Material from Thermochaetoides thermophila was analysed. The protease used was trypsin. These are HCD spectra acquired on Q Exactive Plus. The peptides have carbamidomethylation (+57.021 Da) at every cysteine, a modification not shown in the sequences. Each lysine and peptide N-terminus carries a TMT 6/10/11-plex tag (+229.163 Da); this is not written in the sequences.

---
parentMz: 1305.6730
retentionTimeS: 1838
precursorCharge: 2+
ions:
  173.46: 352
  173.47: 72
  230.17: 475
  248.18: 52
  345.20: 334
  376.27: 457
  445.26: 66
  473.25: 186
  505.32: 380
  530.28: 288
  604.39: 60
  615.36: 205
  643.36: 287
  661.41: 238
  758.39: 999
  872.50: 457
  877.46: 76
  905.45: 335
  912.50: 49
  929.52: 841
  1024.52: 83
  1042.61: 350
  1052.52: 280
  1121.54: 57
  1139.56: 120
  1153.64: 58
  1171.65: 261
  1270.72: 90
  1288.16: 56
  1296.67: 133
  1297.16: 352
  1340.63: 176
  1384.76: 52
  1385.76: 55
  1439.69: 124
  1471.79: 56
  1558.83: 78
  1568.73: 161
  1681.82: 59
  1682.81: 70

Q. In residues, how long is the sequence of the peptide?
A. Peptide length = 20 residues.

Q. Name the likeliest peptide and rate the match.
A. DQGIDFFSSNVELGPNGVEK - 99%

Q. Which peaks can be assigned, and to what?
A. y1 +K = 376.27, y2 +E = 505.32, y3 +V = 604.39, y4 +G = 661.41, y6 +PN = 872.50, y7 +G = 929.52, y8 +L = 1042.61, y9 +E = 1171.65, y10 +V = 1270.72, y11 +N = 1384.76, y12 +S = 1471.79, y13 +S = 1558.83, b1 +D = 345.20, b2 +Q = 473.25, b3 +G = 530.28, b4 +I = 643.36, b5 +D = 758.39, b6 +F = 905.45, b7 +F = 1052.52, b8 +S = 1139.56, b10 +SN = 1340.63, b11 +V = 1439.69, b12 +E = 1568.73, b13 +L = 1681.82, y7-NH3 = 912.50, y9-H2O = 1153.64, b8-H2O = 1121.54, a2 = 445.26, a4 = 615.36, a6 = 877.46, prec-H2O²⁺ = 1296.67, prec-NH3²⁺ = 1297.16, whole tag = 230.17, y11 M+1 = 1385.76